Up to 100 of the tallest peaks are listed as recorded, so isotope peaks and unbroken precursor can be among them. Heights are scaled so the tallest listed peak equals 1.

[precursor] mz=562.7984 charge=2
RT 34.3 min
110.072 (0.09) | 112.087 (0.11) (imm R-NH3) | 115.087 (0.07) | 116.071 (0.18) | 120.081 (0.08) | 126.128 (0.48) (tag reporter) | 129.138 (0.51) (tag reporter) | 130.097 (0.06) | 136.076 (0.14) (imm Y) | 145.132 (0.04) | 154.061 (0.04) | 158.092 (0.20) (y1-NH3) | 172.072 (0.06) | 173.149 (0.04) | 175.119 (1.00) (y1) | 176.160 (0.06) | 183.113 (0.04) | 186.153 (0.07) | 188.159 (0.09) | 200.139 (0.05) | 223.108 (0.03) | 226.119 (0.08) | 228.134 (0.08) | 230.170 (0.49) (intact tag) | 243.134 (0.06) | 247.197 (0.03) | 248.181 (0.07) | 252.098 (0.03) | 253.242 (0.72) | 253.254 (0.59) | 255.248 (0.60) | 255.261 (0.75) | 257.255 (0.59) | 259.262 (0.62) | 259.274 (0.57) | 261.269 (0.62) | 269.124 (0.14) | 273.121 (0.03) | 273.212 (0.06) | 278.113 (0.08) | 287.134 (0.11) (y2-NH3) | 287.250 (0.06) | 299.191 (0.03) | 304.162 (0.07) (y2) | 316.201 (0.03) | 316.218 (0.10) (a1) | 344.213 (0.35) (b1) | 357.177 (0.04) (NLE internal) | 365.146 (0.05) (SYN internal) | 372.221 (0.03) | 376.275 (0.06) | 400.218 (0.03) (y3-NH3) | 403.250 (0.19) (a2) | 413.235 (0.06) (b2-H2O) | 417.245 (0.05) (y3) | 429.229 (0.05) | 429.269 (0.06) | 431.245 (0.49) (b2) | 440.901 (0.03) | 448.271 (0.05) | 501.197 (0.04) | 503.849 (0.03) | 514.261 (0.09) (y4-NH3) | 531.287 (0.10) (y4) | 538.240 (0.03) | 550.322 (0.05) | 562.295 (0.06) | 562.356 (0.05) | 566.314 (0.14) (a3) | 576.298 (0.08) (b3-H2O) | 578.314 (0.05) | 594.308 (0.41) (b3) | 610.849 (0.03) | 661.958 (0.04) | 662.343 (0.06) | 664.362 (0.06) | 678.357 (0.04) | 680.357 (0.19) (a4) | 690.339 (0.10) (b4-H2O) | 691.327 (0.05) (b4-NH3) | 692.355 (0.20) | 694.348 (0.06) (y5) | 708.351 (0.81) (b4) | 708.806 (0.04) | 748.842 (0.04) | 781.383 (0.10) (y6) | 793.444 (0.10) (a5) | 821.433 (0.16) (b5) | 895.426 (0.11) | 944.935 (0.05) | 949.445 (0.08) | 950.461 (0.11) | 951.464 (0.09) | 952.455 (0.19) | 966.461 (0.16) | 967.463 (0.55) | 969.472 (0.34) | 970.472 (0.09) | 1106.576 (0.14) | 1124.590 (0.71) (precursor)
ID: (+229.16)-NSYNLER [99%]
PTMs: a TMT 6/10/11-plex tag on the N-terminus | Chemical formula: C45[13C]4H78N13[15N]O16 | Calculated mass: 1123.5825 Da | Precursor mass error: -0.2 ppm | Intensity explained: 43% | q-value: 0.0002 | Observed mass: 1123.582 Da

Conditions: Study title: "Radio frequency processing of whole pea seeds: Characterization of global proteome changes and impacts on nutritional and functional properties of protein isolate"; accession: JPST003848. The biological material was derived from Lathyrus oleraceus subsp. oleraceus. Recorded for this sample: material: seed protein isolate. Digestion enzyme: trypsin. Which instrument? Q Exactive.